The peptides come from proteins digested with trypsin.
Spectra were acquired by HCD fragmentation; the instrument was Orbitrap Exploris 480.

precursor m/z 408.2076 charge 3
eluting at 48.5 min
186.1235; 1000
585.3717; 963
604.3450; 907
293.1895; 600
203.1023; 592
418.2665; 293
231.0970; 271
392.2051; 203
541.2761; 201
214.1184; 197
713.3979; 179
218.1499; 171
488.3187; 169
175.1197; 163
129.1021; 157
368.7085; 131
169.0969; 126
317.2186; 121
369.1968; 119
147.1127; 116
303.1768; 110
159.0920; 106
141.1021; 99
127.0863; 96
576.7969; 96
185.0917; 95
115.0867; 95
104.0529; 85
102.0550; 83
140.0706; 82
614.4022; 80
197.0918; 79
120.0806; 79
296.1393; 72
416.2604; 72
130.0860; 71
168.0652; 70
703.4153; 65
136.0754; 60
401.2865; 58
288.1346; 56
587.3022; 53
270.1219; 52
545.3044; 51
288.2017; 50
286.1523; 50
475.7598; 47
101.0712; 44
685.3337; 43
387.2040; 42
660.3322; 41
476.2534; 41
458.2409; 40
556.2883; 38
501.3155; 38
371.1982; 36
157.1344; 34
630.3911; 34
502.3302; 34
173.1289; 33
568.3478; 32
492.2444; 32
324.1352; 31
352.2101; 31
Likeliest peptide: DKTFADELQR - very likely
Modified residues: none | Calculated monoisotopic mass: 1221.5990 Da | Precursor error: +1.6 ppm | Share of listed intensity explained: 8% | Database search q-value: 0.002 | Measured neutral mass: 1221.601 Da
Marked peaks:
101.0712: Q immonium
102.0550: E immonium
120.0806: F immonium
175.1197: y_1
286.1523: y_2-17
303.1768: y_2
416.2604: y_3
492.2444: b_4
545.3044: y_4
660.3322: y_5